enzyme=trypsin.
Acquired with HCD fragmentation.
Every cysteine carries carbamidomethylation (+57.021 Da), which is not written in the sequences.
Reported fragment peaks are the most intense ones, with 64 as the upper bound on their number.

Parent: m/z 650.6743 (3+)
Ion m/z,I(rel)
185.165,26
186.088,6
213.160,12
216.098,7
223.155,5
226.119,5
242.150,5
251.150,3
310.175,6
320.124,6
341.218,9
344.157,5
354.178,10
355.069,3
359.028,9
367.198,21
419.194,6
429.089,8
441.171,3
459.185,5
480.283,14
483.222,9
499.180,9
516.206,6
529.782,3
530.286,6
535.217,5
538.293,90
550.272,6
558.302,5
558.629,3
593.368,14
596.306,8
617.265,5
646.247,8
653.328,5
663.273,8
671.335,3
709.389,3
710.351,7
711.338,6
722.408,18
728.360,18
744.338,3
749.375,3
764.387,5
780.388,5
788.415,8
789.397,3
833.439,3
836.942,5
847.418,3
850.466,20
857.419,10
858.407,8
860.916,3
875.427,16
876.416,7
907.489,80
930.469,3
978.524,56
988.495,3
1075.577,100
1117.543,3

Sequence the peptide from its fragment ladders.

Precursor m/z 650.6743 at 3+ works out to 1949.001 Da neutral mass.

y ladder (C-terminus first), start = water + proton (19.018):
y2 310.175: +291.157 = a gap (could be K + Y, in either order)
y3 367.198: +57.023 = G
y4 480.283: +113.085 = L/I
y5 593.368: +113.085 = L/I
y6 722.408: +129.040 = E
y7 850.466: +128.058 = Q
y8 907.489: +57.023 = G
y9 978.524: +71.035 = A
y10 1075.577: +97.053 = P
Step from the final y ion to the whole peptide (MH+): 874.43 = unidentified residues

Take a proton (1.007) as the start and read the b series from the N-terminus:
b2 213.160: +212.153 = a gap (could be L/I + V, in either order)
b3 341.218: +128.058 = Q
b? 671.335: +330.117 = unidentified residues
b? 728.360: +57.025 = G
b? 875.427: +147.067 = F

Reading, N- to C-terminus: [212.153]Q[330.117]GFPAGQELLG[291.157] (unresolved stretches are given as masses). I and L are not distinguished.

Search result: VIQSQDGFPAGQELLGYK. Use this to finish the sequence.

212.153 Da is VI, whose residues add up to 212.152.
330.117 Da is SQD, whose residues add up to 330.118.
291.157 Da is YK, whose residues add up to 291.158.
Whole peptide: calculated 1948.989 Da, measured 1949.001.

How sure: 99%
Annotated peaks: a2+ at 185.165 | GQ internal at 186.088 | b2+ at 213.160 | QS internal at 216.098 | PAG internal at 226.119 | IQ internal at 242.150 | y2+ at 310.175 | DGF internal at 320.124 | b3+ at 341.218 | QSQ internal at 344.157 | PAGQ internal at 354.178 | y3+ at 367.198 | QSQD internal at 459.185 | y4+ at 480.283 | PAGQE internal at 483.222 | y10-NH3++ at 529.782 | y10++ at 538.293 | y5+ at 593.368 | PAGQEL internal at 596.306 | b6-H2O+ at 653.328 | b6+ at 671.335 | b7-H2O+ at 710.351 | b7-NH3+ at 711.338 | y6+ at 722.408 | b7+ at 728.360 | y7-NH3+ at 833.439 | y7+ at 850.466 | b8-H2O+ at 857.419 | b8-NH3+ at 858.407 | y16-NH3++ at 860.916 | b8+ at 875.427 | y8+ at 907.489 | y9+ at 978.524 | y10+ at 1075.577